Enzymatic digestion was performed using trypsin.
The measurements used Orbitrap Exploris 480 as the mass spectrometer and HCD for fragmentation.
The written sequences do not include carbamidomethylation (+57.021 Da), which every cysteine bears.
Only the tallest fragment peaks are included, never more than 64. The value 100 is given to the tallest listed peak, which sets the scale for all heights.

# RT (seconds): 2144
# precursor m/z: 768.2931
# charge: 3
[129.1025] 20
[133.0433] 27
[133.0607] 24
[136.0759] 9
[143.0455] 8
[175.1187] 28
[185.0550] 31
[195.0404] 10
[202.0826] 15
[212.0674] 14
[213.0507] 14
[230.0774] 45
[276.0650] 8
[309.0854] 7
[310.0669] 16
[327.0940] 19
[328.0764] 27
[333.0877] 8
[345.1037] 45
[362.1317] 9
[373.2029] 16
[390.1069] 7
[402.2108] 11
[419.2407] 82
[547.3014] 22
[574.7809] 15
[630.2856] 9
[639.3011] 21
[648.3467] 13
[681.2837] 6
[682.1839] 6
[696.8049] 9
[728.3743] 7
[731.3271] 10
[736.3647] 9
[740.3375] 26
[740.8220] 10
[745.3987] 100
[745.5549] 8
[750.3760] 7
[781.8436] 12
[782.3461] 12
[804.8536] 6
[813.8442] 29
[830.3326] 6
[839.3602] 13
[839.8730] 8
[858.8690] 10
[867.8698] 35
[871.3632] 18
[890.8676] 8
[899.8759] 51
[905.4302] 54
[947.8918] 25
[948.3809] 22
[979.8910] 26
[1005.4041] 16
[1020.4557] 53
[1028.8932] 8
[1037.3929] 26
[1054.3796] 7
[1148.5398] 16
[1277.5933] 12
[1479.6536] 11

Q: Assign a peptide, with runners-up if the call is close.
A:
* DNDCGDM(ox)SDEKDCPTQPFR | 99%

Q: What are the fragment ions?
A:
133.04,immonium C(cam)
175.12,y1
202.08,a2
212.07,b2-H2O
213.05,b2-NH3
230.08,b2
276.07,internal-DC
327.09,b3-H2O
328.08,b3-NH3
333.09,internal-DCG
345.10,b3
373.20,y6 2+
390.11,internal-NDC
402.21,y3-NH3
419.24,y3
547.30,y4
574.78,y9 2+
639.30,y10 2+
648.35,y5
728.37,y6-NH3
731.33,y12-H2O 2+
740.34,y12 2+
745.40,y6
781.84,y13-CH4SO 2+
782.35,y13-CH4SO 2+ 13C
813.84,y13 2+
839.36,y14-CH4SO 2+
867.87,y15-CH4SO 2+
871.36,y14 2+
890.87,y15-H2O 2+
899.88,y15 2+
905.43,y7
947.89,y16-CH4SO 2+
979.89,y16 2+
1005.40,y17-CH4SO 2+
1020.46,y8
1028.89,y17-NH3 2+
1037.39,y17 2+
1277.59,y10
1479.65,y12

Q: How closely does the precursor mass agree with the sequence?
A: The calculated value is m/z 768.2930, and the resulting error is +0.1 ppm.